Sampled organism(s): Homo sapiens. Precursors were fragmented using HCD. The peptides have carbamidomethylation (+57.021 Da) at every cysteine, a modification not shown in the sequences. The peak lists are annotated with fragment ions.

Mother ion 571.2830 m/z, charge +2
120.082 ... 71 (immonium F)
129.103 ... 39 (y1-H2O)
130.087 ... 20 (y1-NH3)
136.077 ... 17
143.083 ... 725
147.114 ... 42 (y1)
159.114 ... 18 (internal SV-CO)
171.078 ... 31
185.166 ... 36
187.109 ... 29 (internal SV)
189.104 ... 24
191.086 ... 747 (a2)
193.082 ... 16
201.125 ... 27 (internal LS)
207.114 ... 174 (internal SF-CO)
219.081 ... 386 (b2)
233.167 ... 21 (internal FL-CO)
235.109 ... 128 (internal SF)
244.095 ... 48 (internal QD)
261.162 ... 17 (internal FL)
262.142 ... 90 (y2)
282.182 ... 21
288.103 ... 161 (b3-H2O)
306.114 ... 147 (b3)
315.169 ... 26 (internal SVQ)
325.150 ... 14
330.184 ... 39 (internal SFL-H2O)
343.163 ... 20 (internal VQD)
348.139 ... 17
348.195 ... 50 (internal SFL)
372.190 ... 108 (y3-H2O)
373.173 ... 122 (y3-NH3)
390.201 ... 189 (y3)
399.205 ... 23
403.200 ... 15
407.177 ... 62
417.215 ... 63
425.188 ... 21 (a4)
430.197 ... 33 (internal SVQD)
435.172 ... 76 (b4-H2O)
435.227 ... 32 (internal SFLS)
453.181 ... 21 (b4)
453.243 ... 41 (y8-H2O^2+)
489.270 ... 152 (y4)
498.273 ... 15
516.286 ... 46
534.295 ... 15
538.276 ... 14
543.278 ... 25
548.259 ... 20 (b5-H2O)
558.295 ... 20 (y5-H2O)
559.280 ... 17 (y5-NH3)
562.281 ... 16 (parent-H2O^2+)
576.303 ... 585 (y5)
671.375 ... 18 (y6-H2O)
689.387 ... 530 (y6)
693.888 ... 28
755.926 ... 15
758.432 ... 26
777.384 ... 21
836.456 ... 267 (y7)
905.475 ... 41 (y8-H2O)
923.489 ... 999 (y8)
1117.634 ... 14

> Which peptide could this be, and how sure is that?
1) SMSFLSVQDK (99%)

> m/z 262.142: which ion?
You are looking at y2 at m/z 262.142, which corresponds to the last 2 residues (DK), charge 1+.

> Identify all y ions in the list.
y1, y2, y3, y4, y5, y6, y7 and y8.

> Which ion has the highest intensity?
m/z 923.489 represents y8, namely the last 8 residues (SFLSVQDK), charge 1+.

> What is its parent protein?
F-box only protein 15 (FBXO15, Q8NCQ5), residues 140 to 149.